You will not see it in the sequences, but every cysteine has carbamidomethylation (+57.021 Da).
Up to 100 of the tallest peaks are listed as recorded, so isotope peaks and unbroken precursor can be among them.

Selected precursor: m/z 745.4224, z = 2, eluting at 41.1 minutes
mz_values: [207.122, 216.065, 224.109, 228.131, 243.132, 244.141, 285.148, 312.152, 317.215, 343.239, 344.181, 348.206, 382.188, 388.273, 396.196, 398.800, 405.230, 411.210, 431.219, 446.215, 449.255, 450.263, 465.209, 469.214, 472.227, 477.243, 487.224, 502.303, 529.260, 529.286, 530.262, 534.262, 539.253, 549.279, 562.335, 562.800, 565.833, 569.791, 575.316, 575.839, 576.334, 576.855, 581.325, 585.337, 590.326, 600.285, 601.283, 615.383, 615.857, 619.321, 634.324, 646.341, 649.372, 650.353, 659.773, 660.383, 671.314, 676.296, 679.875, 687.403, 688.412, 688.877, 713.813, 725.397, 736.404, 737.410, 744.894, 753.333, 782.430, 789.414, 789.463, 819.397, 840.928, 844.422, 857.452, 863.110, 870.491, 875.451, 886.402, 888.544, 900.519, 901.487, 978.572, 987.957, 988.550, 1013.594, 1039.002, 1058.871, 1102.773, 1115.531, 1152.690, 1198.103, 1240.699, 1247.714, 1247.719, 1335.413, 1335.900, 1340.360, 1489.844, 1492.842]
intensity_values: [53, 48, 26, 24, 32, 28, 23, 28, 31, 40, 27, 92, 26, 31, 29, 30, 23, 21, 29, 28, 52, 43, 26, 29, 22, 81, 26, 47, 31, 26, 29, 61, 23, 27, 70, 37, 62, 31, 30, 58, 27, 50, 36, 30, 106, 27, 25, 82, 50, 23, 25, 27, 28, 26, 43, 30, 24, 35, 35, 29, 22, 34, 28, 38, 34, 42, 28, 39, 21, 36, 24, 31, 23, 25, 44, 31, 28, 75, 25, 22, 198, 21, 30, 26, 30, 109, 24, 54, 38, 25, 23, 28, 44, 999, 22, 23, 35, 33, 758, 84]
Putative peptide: LEPHIGEVLDVLR (very high)
Molecular formula: C67H112N18O20; Monoisotopic mass: 1488.8300 Da; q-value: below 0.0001; Species: Caulobacter vibrioides
Assigned peaks:
ion	m/z
b2	243.132
b4	477.243
y4	502.303
a5	562.335
y10²⁺	575.839
b5	590.326
y5	615.383
y11-NH3²⁺	615.857
b12-H2O²⁺	649.372
y12-H2O²⁺	679.875
y12²⁺	688.877
precursor-H2O²⁺	736.404
b8-H2O	857.452
b8	875.451
y8	900.519
b9	988.550
y9	1013.594
y11	1247.714
precursor	1489.844

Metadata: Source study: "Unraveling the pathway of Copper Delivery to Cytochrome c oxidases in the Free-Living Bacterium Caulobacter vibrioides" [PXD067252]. Taxonomy: Caulobacter vibrioides NA1000. Conditions of this sample: strain: NA1000; material: whole cells. The protease used was trypsin. Spectra were acquired on timsTOF Pro.